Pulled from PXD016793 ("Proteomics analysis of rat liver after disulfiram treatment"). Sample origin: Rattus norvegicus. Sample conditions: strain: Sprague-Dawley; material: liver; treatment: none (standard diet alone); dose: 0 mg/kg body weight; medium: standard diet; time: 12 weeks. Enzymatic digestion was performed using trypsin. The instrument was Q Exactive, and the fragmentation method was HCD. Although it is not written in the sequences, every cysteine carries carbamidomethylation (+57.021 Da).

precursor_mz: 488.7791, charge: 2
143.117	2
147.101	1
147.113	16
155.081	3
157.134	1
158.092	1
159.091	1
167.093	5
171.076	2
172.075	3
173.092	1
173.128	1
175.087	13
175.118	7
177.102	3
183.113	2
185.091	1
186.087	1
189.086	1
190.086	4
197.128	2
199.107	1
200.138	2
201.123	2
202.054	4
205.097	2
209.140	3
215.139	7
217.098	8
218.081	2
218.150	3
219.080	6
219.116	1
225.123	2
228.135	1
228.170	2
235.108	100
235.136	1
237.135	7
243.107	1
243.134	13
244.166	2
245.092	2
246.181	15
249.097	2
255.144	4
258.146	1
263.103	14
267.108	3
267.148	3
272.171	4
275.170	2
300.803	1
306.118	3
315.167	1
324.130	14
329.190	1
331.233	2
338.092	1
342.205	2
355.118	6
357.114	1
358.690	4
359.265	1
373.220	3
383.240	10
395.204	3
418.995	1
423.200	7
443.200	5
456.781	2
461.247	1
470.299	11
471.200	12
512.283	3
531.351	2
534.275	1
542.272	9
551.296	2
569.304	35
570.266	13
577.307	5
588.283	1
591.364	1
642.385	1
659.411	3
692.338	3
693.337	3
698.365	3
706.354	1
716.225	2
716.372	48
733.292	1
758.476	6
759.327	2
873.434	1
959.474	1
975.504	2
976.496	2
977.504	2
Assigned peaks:
147.113 → y1 +K
218.150 → y2 +A
331.233 → y3 +L
531.351 → y5 +SL
659.411 → y6 +Q
758.476 → y7 +V
219.080 → b2 +AM(ox)
200.138 → y2-H2O
201.123 → y2-NH3
642.385 → y6-NH3
155.081 → b2-CH4SO
456.781 → p-CH4SO++
Peptide: AM(ox)VQSLLAK
Confidence: fairly confident, 90%
Elemental formula: C42H77N11O13S
Mass error: +1.4 ppm
Protein's organism: Rattus norvegicus
Observed mass: 975.544 Da
Order taken from the database: A1-M2, S5-L6
Probable co-eluting peptide: DFFGEHVK/2 at m/z 489.74, with y2 246.181, b2 263.103, y3 383.240, y4 512.283, y5 569.304, y6 716.372, b6 733.292